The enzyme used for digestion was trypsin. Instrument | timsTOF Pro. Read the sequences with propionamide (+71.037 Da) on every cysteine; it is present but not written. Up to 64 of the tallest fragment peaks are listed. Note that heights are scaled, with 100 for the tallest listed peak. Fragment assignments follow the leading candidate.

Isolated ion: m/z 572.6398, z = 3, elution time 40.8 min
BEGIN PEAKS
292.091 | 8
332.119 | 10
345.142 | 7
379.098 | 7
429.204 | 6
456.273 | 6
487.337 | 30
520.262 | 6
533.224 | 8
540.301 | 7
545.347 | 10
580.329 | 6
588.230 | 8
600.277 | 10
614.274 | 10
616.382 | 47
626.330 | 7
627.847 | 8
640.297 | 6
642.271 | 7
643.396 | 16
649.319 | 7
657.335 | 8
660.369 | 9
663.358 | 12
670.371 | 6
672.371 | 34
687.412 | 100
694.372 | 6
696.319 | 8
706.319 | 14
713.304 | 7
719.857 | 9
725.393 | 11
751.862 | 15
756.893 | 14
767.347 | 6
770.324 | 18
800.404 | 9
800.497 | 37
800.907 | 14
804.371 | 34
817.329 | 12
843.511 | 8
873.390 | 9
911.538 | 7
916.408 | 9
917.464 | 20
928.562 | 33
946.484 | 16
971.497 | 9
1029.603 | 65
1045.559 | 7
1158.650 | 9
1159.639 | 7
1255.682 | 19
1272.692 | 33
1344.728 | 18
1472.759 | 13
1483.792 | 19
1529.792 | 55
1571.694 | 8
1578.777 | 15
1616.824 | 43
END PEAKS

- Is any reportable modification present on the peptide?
  No, there is none to report.

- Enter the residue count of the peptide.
  16 residues.

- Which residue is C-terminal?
  Arginine (R).

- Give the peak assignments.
  487.34 y4, 616.38 y5, 687.41 y6, 800.50 y7, 928.56 y8, 1029.60 y9, 1158.65 y10, 1272.69 y11, 672.37 y12++, 1472.76 y13, 1529.79 y14, 1616.82 y15, 916.41 b9, 911.54 y8-NH3, 456.27 y8-NH3++, 1255.68 y11-NH3, 627.85 y11-H2O++, 663.36 y12-H2O++, 756.89 y14-NH3++, 800.40 y15-NH3++, 770.32 b8-H2O, 345.14 int NET, 800.91 y15-NH3++ iso1

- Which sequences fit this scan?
  VSGEANETQIAEALKR - 0.99

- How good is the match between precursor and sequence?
  The calculated m/z is 572.6356, so the error is +7.3 ppm.

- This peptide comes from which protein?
  Protein zyg-11 homolog B (ZYG11B, Q9C0D3), residues 318 to 333.

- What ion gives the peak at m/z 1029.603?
  The ion observed at m/z 1029.603 is y9. It represents the last 9 residues (TQIAEALKR), charge 1+.

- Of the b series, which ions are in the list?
  b9.